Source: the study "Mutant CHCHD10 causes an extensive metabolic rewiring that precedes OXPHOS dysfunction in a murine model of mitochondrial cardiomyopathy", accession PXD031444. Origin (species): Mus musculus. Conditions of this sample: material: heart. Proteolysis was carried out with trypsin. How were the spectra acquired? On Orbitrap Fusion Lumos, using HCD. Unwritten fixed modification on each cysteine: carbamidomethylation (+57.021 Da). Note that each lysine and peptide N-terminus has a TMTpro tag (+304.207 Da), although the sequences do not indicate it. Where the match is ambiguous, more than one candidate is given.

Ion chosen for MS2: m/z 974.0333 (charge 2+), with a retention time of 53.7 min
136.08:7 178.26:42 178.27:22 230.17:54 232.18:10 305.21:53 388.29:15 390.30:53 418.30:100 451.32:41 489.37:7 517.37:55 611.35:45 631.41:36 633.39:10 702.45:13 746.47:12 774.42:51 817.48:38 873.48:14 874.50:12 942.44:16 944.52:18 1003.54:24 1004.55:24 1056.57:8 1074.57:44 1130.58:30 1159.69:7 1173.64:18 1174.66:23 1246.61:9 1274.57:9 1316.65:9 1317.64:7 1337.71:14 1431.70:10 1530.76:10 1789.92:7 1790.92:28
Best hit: LVNADGEAVYCK
Assignment confidence: secure
PTMs: only the fixed ones; Theoretical neutral mass: 1946.0428 Da; Precursor error: +4.7 ppm; Matched intensity: 70%; Bonds covered: 11 of 11; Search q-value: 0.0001; Protein match: Catalase (Cat, P24270); Protein's organism: Mus musculus; Precursor neutral mass: 1946.052 Da
Labelled peaks: Imm-Y = 136.08, cleaved tag = 305.21, a1 = 390.30, b1 = 418.30, y1 = 451.32, a2 = 489.37, b2 = 517.37, y2 = 611.35, b3 = 631.41, b4 = 702.45, y3 = 774.42, b5 = 817.48, y4 = 873.48, b6 = 874.50, y5 = 944.52, b7 = 1003.54, b7 iso1 = 1004.55, b8-H2O = 1056.57, b8 = 1074.57, y7 = 1130.58, b9 = 1173.64, y9 = 1316.65